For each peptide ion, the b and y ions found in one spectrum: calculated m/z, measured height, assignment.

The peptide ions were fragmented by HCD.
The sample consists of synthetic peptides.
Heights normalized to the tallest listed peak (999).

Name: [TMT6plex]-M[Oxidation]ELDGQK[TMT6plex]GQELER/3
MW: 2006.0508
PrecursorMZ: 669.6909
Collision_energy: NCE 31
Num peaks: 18
175.119 314 y1
304.162 12 y2
377.206 23 b1
417.246 105 y3
506.248 35 b2
544.817 23 y7^2
608.846 12 y8^2
637.357 999 y9^2
638.852 105 b7^2
667.363 12 b8^2
694.870 23 y10^2
731.392 46 b9^2
734.359 197 b4
751.412 70 y11^2
795.914 70 b10^2
815.934 58 y12^2
852.456 23 b11^2
916.977 93 b12^2

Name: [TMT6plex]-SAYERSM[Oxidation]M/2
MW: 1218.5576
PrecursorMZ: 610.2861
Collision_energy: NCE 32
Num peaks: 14
150.058 180 y1
297.094 170 y2
317.202 310 b1
384.126 100 y3
388.239 330 b2
418.727 979 b5^2
462.243 470 b6^2
535.761 569 b7^2
540.227 160 y4
551.303 679 b3
669.269 40 y5
680.345 999 b4
832.333 150 y6
903.370 200 y7

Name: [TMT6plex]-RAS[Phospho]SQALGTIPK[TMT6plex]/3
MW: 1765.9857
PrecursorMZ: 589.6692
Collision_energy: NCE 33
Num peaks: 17
237.168 130 y2^2
293.710 10 y3^2
312.657 20 b3^2
376.276 100 y1
386.271 20 b1
420.202 190 b5^2
455.721 310 b6^2
473.328 999 y2
512.263 180 b7^2
540.774 80 b8^2
586.413 60 y3
591.297 50 b9^2
647.840 50 b10^2
687.460 40 y4
744.482 150 y5
857.566 40 y6
928.603 20 y7